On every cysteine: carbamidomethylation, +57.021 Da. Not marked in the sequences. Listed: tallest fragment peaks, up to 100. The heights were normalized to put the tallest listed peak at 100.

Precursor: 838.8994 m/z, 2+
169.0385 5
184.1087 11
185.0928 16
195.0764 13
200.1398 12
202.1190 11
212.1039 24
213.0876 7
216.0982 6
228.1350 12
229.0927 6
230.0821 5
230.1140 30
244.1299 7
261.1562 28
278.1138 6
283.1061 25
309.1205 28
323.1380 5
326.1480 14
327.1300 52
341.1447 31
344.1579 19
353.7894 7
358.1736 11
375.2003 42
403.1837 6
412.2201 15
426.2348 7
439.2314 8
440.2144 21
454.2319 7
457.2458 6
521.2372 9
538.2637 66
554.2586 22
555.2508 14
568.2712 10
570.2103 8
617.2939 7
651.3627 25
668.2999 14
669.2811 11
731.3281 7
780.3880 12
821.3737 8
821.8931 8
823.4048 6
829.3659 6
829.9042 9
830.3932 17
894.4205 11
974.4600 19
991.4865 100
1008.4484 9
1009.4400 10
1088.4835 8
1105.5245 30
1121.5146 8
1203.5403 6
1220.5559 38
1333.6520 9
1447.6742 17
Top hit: QTNLDNPNEIYNNK
Conf.: near certain
PTMs: none
Calculated monoisotopic mass: 1675.7802 Da
Precursor error: +2.4 ppm
Matched intensity: 77%
Observed mass: 1675.784 Da
Residues whose order the peaks leave open: Q1-T2, E9-I10, N13-K14
Peak labels: 991.4865: y8, 538.2637: y4, 327.1300: b3-NH3, 375.2003: y3, 1220.5559: y10, 341.1447: PNE internal, 1105.5245: y9, 230.1140: b2, 261.1562: y2, 212.1039: b2-H2O, 554.2586: b5-H2O, 440.2144: b4-NH3, 974.4600: y8-NH3, 344.1579: b3, 1447.6742: y12, 830.3932: parent-NH3^2, 668.2999: b6-H2O, 326.1480: b3-H2O, 555.2508: b5-NH3, 228.1350: NL internal, 200.1398: NL-CO internal, 780.3880: y6, 202.1190: a2, 358.1736: y3-NH3, 894.4205: y7, 669.2811: b6-NH3, 1333.6520: y11, 1008.4484: b9-H2O, 829.9042: parent-H2O^2, 521.2372: y4-NH3, 1121.5146: b10-H2O, 439.2314: b4-H2O, 454.2319: PNEI internal, 213.0876: b2-NH3, 244.1299: y2-NH3, 617.2939: PNEIY internal, 216.0982: TN internal, 278.1138: YN internal, 229.0927: NN internal, 1203.5403: y10-NH3, 457.2458: b4, 323.1380: PNE-H2O internal

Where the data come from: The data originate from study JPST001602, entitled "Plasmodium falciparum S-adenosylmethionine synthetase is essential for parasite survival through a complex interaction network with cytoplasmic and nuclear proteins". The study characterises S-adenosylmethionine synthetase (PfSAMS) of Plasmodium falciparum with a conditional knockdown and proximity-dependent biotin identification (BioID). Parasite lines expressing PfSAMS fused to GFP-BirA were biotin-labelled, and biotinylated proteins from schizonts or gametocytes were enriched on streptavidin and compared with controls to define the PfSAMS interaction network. Proteins were cut into peptides with trypsin. Method used for fragmentation: HCD.